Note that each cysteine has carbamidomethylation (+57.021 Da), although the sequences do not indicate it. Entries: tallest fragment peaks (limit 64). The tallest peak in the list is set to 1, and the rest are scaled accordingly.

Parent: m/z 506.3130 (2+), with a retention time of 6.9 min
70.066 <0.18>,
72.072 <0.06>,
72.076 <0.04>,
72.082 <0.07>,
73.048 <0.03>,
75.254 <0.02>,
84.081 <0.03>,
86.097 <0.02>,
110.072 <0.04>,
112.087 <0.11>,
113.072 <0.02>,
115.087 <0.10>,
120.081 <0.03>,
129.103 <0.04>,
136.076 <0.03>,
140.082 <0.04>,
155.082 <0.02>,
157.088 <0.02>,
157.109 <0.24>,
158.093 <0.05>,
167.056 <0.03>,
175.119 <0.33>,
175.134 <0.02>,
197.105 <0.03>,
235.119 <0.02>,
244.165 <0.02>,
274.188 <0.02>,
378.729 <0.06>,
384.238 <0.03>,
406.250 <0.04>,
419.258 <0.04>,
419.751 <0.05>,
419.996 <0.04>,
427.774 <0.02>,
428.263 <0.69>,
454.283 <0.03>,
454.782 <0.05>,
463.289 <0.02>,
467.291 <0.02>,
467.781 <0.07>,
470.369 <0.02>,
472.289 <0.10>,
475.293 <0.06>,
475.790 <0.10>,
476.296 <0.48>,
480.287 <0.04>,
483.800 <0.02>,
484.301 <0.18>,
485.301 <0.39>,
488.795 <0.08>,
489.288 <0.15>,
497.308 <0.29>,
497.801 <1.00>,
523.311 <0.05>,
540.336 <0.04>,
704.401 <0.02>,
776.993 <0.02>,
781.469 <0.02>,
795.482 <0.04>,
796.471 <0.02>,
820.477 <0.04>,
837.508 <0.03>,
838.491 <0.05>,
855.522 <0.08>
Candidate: RGIGRPTVR
Confidence in the match: 0.99
PTMs: none; Molecular formula: C42H78N18O11; Precursor error: +1.7 ppm; Bond coverage: 5 of 8; Protein match: Putative Vitamin B12 transporter BtuB (NITMOv2_1830, A0A0K2GBC1); Location: 168-176; Taxon: Nitrospira moscoviensis; Measured neutral mass: 1010.611 Da; Residues whose order the peaks leave open: G2-G4, P6-T7
Fragment assignments: 497.801 -> prec-NH3 2+, 428.263 -> y8 2+, 175.119 -> y1, 497.308 -> prec-H2O 2+, 157.109 -> y1-H2O, 70.066 -> Imm-P, 112.087 -> Imm-R-NH3, 472.289 -> y4, 855.522 -> y8, 72.082 -> Imm-V, 523.311 -> b5-NH3, 419.751 -> y8-NH3 2+, 838.491 -> y8-NH3, 158.093 -> y1-NH3, 540.336 -> b5, 419.258 -> b8 2+, 820.477 -> b8-NH3, 837.508 -> b8, 384.238 -> b4, 454.283 -> y4-H2O, 197.105 -> b2-NH3, 274.188 -> y2, 86.097 -> Imm-L/I, 781.469 -> y7-NH3

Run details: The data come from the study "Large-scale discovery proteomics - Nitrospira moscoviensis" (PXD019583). Derived from Nitrospira moscoviensis. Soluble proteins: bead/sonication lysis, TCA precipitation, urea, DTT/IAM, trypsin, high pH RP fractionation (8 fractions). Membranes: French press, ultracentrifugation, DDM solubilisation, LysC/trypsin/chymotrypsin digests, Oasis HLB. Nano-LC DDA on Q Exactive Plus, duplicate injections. Digestion enzyme: trypsin.